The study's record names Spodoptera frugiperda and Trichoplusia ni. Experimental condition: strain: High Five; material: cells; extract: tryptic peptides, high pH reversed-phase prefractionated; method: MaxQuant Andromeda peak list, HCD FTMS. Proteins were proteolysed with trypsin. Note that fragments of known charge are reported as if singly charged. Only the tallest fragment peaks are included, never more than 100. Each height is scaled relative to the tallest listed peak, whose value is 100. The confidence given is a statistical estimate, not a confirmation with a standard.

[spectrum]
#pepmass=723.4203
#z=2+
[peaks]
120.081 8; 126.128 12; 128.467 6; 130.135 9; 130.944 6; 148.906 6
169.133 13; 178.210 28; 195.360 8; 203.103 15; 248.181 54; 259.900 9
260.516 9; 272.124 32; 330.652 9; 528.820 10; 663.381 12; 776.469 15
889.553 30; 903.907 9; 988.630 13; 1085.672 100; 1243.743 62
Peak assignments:
y5: 663.381
y6: 776.469
y7: 889.553
y8: 988.630
y9: 1085.672
y11: 1243.743
b2: 203.103
b3-H2O: 272.124
immonium F: 120.081
Candidate peptides: {"TTSAPVLIDFLIR": 0.75, "TTSAPVLLDFLIR": 0.25}
The I/L forms fit the peaks equally well.